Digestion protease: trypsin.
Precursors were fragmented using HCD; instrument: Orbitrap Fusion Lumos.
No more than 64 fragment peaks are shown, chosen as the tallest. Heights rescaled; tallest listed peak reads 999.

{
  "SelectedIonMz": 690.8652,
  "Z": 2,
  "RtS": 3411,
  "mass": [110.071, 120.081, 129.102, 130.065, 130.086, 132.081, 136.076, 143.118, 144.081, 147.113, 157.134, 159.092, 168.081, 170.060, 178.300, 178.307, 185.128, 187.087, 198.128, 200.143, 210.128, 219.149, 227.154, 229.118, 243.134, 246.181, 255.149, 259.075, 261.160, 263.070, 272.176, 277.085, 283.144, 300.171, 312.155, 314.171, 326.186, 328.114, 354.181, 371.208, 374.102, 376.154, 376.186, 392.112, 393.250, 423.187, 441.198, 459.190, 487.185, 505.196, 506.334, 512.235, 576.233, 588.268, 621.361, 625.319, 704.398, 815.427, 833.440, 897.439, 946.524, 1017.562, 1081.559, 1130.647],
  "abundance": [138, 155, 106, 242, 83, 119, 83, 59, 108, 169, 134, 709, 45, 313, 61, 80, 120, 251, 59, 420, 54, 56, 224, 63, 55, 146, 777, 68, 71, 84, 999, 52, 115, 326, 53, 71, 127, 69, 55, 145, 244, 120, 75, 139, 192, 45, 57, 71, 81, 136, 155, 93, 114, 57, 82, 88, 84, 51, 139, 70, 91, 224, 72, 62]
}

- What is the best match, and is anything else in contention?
  WLAIEM[Oxidation]DLFVK
ID confidence: 0.99
Next best: none close

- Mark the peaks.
  120.081 (immonium F), 129.102 (y1-H2O), 130.086 (y1-NH3), 147.113 (y1), 159.092 (immonium W), 246.181 (y2), 272.176 (a2), 300.171 (b2), 314.171 (internal-AIE), 371.208 (b3), 374.102 (internal-EM[Oxidation]D-H2O), 376.154 (internal-M[Oxidation]DL), 376.186 (y6-NH3++), 392.112 (internal-EM[Oxidation]D), 393.250 (y3), 505.196 (internal-IEM[Oxidation]D), 506.334 (y4), 621.361 (y5), 704.398 (y6-CH4SO), 833.440 (y7-CH4SO), 897.439 (y7), 946.524 (y8-CH4SO), 1017.562 (y9-CH4SO), 1081.559 (y9), 1130.647 (y10-CH4SO)

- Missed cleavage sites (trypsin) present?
  Zero missed sites.

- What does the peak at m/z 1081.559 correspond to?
  For m/z 1081.559, the assignment is y9: the last 9 residues (AIEMDLFVK), charge 1+.

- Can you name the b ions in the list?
  b2 and b3.